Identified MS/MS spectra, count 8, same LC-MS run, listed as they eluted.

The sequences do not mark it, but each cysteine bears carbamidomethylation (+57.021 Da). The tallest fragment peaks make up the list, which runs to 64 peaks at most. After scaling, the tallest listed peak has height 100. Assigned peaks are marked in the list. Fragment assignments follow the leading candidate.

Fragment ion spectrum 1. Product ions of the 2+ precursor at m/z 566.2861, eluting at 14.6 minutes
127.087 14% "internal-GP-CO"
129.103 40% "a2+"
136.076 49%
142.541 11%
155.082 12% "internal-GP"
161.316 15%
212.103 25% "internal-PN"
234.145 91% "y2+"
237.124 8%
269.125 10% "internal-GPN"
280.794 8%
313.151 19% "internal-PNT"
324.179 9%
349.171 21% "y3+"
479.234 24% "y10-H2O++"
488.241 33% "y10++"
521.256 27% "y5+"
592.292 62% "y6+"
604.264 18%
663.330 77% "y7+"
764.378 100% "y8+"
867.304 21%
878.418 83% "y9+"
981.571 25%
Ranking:
  VGPNTAATADSK (99%)

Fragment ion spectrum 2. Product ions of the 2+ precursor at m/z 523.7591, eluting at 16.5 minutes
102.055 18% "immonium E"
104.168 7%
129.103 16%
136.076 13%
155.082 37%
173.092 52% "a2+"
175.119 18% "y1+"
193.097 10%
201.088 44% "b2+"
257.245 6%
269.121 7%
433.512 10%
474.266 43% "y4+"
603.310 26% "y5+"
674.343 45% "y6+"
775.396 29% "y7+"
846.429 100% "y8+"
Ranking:
  AEATAEGLER (99%)

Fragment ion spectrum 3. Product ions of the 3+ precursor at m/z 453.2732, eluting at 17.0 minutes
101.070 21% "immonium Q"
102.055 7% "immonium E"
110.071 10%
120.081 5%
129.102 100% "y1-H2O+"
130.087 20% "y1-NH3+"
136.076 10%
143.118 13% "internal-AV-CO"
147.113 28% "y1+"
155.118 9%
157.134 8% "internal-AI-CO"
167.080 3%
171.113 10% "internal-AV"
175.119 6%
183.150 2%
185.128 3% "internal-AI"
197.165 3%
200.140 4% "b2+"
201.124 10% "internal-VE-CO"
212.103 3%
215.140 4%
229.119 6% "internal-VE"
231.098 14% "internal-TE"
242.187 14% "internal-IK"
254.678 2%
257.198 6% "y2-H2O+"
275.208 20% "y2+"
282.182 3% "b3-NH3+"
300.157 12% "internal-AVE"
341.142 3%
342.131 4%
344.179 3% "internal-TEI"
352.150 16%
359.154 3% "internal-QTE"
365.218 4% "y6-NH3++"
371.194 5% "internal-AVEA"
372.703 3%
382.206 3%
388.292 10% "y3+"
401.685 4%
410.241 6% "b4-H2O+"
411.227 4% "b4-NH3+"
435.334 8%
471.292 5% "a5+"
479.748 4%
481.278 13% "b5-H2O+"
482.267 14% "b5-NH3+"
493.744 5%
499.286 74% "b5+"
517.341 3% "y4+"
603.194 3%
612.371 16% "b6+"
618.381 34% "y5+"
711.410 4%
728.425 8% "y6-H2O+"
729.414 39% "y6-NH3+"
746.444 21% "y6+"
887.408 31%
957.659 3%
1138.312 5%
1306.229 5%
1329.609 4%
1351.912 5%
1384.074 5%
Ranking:
  KAVEAIQTEIKK (99%)

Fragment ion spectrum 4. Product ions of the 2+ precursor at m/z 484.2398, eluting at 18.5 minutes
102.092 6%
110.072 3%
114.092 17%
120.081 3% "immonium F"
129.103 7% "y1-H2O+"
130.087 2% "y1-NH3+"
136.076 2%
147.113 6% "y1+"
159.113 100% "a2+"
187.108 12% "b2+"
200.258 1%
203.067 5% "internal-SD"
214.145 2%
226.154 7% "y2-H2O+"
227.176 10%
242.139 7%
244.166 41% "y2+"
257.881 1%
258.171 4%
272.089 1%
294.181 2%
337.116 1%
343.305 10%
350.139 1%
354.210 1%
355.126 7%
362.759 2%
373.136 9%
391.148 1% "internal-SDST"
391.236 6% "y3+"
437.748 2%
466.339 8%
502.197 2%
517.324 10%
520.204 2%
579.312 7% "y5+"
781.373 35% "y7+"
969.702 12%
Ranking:
  SVSDSTFPK (85%)

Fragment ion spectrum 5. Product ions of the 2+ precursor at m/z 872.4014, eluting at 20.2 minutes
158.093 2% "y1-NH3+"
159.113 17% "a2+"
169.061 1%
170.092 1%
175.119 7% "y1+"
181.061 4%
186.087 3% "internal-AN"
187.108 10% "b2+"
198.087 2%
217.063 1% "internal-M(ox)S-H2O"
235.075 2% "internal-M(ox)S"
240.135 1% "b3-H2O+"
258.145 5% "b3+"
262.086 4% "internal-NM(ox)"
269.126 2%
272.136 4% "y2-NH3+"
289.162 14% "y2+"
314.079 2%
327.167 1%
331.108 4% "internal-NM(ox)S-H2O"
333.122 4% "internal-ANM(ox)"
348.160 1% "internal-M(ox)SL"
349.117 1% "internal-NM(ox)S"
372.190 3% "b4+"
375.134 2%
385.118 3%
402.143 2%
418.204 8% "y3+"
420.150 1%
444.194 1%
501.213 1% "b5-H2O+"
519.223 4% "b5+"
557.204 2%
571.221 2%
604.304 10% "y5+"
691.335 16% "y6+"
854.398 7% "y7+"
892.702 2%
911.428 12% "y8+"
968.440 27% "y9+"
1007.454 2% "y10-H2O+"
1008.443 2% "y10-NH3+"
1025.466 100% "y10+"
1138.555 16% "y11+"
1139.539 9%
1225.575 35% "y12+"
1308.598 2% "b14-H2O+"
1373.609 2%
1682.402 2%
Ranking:
  SVANM(ox)SLGGGYSSVENR (99%)

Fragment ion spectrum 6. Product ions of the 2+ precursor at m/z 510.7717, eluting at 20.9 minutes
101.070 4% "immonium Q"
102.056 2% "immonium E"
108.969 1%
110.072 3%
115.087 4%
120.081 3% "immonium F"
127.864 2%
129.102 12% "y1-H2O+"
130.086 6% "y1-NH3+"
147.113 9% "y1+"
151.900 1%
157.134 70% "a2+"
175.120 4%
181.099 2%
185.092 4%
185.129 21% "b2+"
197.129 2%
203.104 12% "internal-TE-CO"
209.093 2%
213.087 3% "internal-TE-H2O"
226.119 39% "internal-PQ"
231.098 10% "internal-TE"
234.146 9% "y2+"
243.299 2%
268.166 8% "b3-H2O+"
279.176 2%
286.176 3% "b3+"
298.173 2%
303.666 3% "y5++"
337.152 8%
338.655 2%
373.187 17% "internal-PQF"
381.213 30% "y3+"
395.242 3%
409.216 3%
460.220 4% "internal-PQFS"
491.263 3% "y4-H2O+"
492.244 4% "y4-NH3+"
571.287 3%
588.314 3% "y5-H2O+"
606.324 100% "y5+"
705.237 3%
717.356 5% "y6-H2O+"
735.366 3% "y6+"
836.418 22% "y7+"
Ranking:
  ALTEPQFSK (90%)

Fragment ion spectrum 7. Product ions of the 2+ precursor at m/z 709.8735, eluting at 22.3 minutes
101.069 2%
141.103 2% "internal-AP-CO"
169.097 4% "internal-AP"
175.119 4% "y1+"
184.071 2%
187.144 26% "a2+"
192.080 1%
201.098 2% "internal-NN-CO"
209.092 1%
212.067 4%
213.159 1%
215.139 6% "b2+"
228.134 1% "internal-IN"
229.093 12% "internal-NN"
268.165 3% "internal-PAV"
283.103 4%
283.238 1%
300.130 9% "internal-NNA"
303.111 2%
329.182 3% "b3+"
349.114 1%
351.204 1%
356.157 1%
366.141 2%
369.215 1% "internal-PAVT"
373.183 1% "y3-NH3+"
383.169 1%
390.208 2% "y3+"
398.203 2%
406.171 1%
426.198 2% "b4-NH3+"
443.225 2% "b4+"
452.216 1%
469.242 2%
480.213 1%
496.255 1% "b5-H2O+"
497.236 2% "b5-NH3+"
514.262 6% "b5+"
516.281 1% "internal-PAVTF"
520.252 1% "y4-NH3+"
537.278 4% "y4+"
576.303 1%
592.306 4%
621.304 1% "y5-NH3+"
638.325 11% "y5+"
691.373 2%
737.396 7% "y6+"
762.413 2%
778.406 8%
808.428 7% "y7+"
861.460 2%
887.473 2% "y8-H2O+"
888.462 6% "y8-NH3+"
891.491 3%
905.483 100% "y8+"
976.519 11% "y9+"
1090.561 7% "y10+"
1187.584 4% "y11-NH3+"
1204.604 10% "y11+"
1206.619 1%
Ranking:
  TINNAPAVTFSQR (99%)

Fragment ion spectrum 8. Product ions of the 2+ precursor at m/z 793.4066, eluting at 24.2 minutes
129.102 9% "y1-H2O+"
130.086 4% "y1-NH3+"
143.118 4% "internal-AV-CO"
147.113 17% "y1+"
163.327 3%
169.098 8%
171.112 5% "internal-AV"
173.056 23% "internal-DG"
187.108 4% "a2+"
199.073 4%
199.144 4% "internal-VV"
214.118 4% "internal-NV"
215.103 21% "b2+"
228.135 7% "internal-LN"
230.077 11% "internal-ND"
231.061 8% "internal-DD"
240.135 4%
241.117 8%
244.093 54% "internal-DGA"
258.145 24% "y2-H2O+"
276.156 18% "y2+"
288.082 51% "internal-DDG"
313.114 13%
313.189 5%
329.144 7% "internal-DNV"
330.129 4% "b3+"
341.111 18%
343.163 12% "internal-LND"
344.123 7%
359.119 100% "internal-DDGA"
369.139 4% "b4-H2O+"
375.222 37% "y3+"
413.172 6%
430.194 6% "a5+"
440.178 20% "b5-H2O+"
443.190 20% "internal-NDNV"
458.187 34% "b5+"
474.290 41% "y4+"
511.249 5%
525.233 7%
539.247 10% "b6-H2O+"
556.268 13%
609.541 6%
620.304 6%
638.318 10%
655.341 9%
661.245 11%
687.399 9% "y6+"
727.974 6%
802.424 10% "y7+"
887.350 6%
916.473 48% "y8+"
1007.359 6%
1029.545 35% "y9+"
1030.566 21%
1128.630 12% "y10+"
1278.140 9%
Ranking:
  VDDGAVLNDNVVVEK (99%)

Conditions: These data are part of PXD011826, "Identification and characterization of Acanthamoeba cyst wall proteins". The origin of the sample is Acanthamoeba castellanii str. Neff. Proteomic identification of cyst wall proteins of Acanthamoeba castellanii from purified mature cyst walls. Biological replicates were digested in solution or in gel with trypsin or chymotrypsin and analysed by LC-MS/MS to identify lectin families. Recorded for this sample: strain: Neff; material: purified mature cyst walls. Proteolysis: trypsin.